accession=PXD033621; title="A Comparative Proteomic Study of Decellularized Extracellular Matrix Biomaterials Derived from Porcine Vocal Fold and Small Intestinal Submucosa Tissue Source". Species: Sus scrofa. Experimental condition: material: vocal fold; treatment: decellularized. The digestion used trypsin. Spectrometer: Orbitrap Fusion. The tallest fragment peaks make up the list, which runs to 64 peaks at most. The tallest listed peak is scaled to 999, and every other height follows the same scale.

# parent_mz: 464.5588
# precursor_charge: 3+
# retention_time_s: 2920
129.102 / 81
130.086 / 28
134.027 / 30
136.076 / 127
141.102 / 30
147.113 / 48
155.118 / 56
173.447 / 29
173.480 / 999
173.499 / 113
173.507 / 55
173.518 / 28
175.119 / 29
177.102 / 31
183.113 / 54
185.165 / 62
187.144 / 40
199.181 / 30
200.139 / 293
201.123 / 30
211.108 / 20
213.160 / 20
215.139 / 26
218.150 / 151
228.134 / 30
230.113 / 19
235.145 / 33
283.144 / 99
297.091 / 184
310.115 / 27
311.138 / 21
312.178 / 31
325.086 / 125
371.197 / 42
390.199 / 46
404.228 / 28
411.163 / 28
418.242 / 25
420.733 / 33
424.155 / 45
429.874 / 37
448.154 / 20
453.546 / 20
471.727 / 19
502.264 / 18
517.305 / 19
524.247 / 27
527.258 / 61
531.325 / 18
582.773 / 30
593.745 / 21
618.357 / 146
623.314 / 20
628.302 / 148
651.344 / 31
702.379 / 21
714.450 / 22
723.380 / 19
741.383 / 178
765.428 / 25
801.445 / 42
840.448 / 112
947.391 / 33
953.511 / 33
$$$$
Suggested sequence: NIC[Carboxymethyl]YVITHGDAK (confidence 99%)
Chemical formula: C60H94N16O20S
Mass error: -0.4 ppm
Share of listed intensity explained: 37%
Backbone bonds with an ion: 9 of 11
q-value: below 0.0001
Order taken from the database: N1-I2, G9-D10
Identified fragments: 200.139 = a2 | 741.383 = y7 | 218.150 = y2 | 628.302 = y6 | 136.076 = Y immonium | 840.448 = y8 | 129.102 = y1-H2O | 527.258 = y5 | 147.113 = y1 | 390.199 = y4 | 424.155 = int(C[Carboxymethyl]YV) | 371.197 = y7++ | 420.733 = y8++ | 228.134 = b2 | 201.123 = y2-NH3 | 582.773 = y10++ | 130.086 = y1-NH3 | 411.163 = int(THGD) | 310.115 = int(HGD) | 211.108 = b2-NH3 | 723.380 = y7-H2O | 502.264 = y9++
Likely also present: YFSLAATR (2+), giving 175.119 = y1 | 311.138 = b2 | 418.242 = y4 | 531.325 = y5 | 618.357 = y6 | 765.428 = y7